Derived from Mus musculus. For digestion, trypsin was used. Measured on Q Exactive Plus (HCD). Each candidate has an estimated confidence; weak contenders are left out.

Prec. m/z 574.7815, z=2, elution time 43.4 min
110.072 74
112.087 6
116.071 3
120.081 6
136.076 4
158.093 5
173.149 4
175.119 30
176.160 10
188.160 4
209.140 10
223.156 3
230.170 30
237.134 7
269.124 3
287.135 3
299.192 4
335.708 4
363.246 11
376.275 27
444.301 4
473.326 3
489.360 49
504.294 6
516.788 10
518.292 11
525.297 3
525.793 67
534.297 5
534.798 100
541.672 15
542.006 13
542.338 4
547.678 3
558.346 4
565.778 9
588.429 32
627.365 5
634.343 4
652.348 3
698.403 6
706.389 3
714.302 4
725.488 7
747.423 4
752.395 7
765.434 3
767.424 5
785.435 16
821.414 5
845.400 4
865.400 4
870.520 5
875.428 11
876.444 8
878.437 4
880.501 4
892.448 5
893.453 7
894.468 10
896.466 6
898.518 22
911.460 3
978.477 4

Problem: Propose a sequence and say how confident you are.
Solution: {"(tmt)-S(ph)STFLER": 0.95}

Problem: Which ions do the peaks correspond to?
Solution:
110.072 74 ?
112.087 6 immonium R-NH3
116.071 3 ?
120.081 6 immonium F
136.076 4 ?
158.093 5 y1-NH3
173.149 4 ?
175.119 30 y1
176.160 10 ?
188.160 4 ?
209.140 10 ?
223.156 3 ?
230.170 30 whole tag
237.134 7 ?
269.124 3 ?
287.135 3 y2-NH3
299.192 4 ?
335.708 4 ?
363.246 11 ?
376.275 27 ?
444.301 4 ?
473.326 3 ?
489.360 49 ?
504.294 6 ?
516.788 10 ?
518.292 11 ?
525.297 3 ?
525.793 67 precursor-H3PO4^2
534.297 5 ?
534.798 100 ?
541.672 15 ?
542.006 13 ?
542.338 4 ?
547.678 3 ?
558.346 4 ?
565.778 9 precursor-H2O^2
588.429 32 ?
627.365 5 ?
634.343 4 b4-H3PO4
652.348 3 ?
698.403 6 ?
706.389 3 ?
714.302 4 b4-H2O
725.488 7 ?
747.423 4 b5-H3PO4
752.395 7 y6
765.434 3 ?
767.424 5 ?
785.435 16 ?
821.414 5 ?
845.400 4 b5
865.400 4 ?
870.520 5 ?
875.428 11 ?
876.444 8 ?
878.437 4 ?
880.501 4 ?
892.448 5 ?
893.453 7 ?
894.468 10 ?
896.466 6 ?
898.518 22 ?
911.460 3 ?
978.477 4 ?

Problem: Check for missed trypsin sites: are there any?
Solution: Count: 0.

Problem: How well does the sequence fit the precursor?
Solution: The m/z calculates to 574.7811, so the error is +0.6 ppm.

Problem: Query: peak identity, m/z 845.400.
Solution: It is b5 at m/z 845.400: the first 5 residues (SSTFL), charge 1+.